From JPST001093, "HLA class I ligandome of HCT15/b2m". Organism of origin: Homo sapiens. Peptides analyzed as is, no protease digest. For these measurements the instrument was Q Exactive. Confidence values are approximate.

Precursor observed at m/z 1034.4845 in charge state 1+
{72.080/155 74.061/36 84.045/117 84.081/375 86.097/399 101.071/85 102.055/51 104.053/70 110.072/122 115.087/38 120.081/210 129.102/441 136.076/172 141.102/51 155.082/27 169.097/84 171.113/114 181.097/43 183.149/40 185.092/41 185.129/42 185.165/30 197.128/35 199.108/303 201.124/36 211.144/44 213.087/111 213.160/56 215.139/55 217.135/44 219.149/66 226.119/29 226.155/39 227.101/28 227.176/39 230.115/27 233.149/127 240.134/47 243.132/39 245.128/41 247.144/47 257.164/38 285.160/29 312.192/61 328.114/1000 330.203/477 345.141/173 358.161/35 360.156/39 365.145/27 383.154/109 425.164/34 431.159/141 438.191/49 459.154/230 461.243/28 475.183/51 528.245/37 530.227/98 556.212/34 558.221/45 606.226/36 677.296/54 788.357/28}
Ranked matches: {"VFPDDMPTL": 0.99}
Chemical formula: C47H71N9O15S
Error: -1.7 ppm
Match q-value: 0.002
Protein match: Histone-lysine N-methyltransferase 2A (KMT2A, Q03164)
Organism: Homo sapiens
Order taken from the database: V1-F2, P3-D5, T8-L9
Annotation: internal PDD 328.114, y3 330.203, imm(L/I) 86.097, internal PDDM 459.154, imm(F) 120.081, imm(V) 72.080, y2 233.149, imm(M) 104.053, a2 219.149, y3-H2O 312.192, y2-H2O 215.139, internal FPDD 475.183, b2 247.144, internal FPD 360.156, imm(T) 74.061, y4 461.243, y7 788.357